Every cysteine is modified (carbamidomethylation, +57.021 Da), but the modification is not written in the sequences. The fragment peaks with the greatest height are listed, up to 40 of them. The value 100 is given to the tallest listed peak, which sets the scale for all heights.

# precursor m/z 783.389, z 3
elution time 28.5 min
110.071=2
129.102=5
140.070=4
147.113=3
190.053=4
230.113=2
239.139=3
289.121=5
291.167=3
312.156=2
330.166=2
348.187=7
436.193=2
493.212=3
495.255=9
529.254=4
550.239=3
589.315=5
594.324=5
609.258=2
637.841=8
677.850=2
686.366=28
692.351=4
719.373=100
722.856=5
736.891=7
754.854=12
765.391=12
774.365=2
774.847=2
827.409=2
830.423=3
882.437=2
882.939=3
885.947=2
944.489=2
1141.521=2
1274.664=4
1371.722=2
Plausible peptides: {"ISEMTQWTPPPQNHLGNKNR": "90%"}
Formula: C101H158N32O31S | Theoretical neutral mass: 2347.1491 Da | Matched intensity: 23% | Neutral mass: 2347.145 Da | Order not fixed by the main ion series: I1-E3, T5-W7, P11-R20
Explained peaks: {"y10++": 589.315, "y11": 1274.664, "y11++": 637.841, "y12": 1371.722, "y12++": 686.366, "y13++": 736.891, "y16++": 944.489, "b3": 330.166, "y12-NH3++": 677.850, "b3-H2O": 312.156, "imm H": 110.071}

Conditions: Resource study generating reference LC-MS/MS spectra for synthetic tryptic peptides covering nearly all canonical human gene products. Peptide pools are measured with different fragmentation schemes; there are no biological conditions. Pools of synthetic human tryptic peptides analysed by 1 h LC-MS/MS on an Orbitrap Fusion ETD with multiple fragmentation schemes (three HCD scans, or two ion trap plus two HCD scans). Experimental condition: run type: standard. For these spectra the fragmentation method was HCD. The sample consists of synthetic peptides.